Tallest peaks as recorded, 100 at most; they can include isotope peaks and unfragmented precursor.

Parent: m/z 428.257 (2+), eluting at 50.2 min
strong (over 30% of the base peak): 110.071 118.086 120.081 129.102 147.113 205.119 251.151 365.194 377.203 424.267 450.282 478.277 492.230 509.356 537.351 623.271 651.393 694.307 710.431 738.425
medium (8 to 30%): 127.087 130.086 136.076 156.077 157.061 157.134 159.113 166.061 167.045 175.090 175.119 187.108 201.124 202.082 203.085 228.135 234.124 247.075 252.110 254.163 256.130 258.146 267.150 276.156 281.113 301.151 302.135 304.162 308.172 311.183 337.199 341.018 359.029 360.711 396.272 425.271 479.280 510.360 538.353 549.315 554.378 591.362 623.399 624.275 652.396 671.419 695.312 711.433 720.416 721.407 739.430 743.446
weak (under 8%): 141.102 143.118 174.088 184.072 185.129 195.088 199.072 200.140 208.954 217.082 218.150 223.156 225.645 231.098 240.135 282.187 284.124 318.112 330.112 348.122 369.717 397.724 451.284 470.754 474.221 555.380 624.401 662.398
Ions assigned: 118.09 -> y1, 205.12 -> y2, 254.16 -> b2, 311.18 -> b3, 424.27 -> b4, 537.35 -> b5, 651.39 -> b6, 738.43 -> b7, 369.72 -> b7++, 187.11 -> y2-H2O, 301.15 -> y3-H2O, 302.14 -> y3-NH3, 720.42 -> b7-H2O, 360.71 -> b7-H2O++, 396.27 -> a4, 509.36 -> a5, 623.40 -> a6, 710.43 -> a7, 425.27 -> b4 isotope, 510.36 -> a5 isotope, 538.35 -> b5 isotope, 624.40 -> a6 isotope, 652.40 -> b6 isotope, 711.43 -> a7 isotope, 739.43 -> b7 isotope
Candidate: RPGLINSV
Match confidence: 0.99
Modified residues: none
Chemical formula: C37H66N12O11
Theoretical neutral mass: 854.4974 Da
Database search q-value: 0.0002
Termini: one end was not made by the enzyme
Order not fixed by the main ion series: R1-P2

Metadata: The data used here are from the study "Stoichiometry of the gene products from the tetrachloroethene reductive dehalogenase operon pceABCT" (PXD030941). The sample under study is from Dehalobacter restrictus. Sonication lysis, ultracentrifugation into soluble and membrane fractions, RapiGest, reduction/alkylation, Trypsin/LysC digestion, C18 stage tip; nanoLC C18 150 min gradient on Orbitrap Exploris 480, DDA top10 HCD. The protease here was trypsin. Mass spectrometer: Orbitrap Exploris 480. Fragmentation method: HCD.